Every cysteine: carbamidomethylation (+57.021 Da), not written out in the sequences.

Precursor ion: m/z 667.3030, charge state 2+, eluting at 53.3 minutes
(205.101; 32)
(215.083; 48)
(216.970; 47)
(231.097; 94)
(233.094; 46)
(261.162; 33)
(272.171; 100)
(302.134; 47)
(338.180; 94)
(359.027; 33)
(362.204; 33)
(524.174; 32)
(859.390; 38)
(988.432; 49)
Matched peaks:
272.171 → y2
859.390 → y7
988.432 → y8
233.094 → b2
215.083 → b2-H2O
205.101 → a2
First choice: MTIEEENSQPR
Reliability: 0.90
Alternatives: none found
PTMs: none | Formula: C53H88N16O22S | Monoisotopic mass: 1332.5980 Da | Backbone bonds with an ion: 4 of 10 | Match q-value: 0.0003

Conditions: Sample conditions: organism: Thalassiosira pseudonana; strain: CCMP1335; material: whole cells; treatment: zinc added (no cobalt); time: log phase; medium: EDTA-buffered trace metal seawater medium. The enzyme used for digestion was trypsin. Spectra from Q Exactive.